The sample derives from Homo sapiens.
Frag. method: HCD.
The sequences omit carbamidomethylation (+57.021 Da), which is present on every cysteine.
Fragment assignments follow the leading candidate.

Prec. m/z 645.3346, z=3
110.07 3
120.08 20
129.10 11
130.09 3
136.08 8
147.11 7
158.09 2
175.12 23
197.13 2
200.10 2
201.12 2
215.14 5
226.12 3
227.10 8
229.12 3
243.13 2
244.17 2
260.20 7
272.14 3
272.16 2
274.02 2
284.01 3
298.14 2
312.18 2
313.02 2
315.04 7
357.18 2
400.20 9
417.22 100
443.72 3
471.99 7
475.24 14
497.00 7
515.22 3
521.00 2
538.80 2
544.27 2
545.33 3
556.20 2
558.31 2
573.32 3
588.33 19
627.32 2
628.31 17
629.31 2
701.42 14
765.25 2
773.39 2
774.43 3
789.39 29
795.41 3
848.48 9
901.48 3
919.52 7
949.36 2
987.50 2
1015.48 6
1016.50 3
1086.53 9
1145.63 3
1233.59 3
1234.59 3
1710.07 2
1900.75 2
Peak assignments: 789.39 (b6); 175.12 (y1); 120.08 (immonium F); 588.33 (y4); 701.42 (y5); 475.24 (y3); 848.48 (y6); 1086.53 (b9); 136.08 (immonium Y); 919.52 (y7); 1015.48 (b8); 573.32 (y9²⁺); 1234.59 (b10 isotope); 110.07 (immonium H); 1233.59 (b10); 1145.63 (y9); 545.33 (b4); 443.72 (b7²⁺); 158.09 (y1-NH3); 298.14 (internal PEA); 987.50 (a8); 312.18 (y2)
Shortlist:
1. RLFQEDPEAFLLYHR: 90%
Modifications: none
Formula: C90H132N24O24
Monoisotopic mass: 1932.9846 Da
Taxon: Homo sapiens
Observed mass: 1932.982 Da
Stretches of unproven order: R1-Q4, E5-D6